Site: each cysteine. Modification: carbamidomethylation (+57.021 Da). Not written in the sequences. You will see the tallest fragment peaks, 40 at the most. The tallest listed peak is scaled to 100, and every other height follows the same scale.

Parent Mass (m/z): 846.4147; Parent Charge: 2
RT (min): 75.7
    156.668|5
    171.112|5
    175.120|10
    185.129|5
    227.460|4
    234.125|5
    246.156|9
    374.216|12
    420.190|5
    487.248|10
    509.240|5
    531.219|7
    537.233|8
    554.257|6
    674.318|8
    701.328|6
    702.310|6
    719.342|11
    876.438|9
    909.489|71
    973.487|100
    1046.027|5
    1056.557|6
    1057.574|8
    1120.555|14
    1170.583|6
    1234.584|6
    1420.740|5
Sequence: LGEGTNFPGNM(ox)ALGAAR, near certain, 99%
Modified residues: oxidation on M11
Error: +3.0 ppm
Intensity explained: 81%
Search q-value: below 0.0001
Protein match: beta-N-acetylhexosaminidase (BATR1942_19470, A0ABM5M3L6)
Position in protein: 132-148
Precursor neutral mass: 1690.815 Da
Residues whose order the peaks leave open: L1-G2, E3-T5, G9-L13, G14-A15
Peaks accounted for:
  973.487 y10
  909.489 y10-CH4SO
  1120.555 y11
  374.216 y4
  719.342 b7
  175.120 y1
  487.248 y10^2
  246.156 y2
  876.438 y9
  702.310 b7-NH3
  701.328 b7-H2O
  554.257 b6-H2O
  1234.584 y12
  1056.557 y11-CH4SO
  420.190 internal GTNF
  171.112 b2
  185.129 internal AL

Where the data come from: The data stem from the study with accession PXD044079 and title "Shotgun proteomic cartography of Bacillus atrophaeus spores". Sample source (organism): Bacillus atrophaeus ATCC 9372. The sample: strain: ATCC 9372; material: spores; extract: SDS-PAGE single band, trypsin digest. Proteolysis was carried out with trypsin. Instrument of acquisition: Q Exactive HF.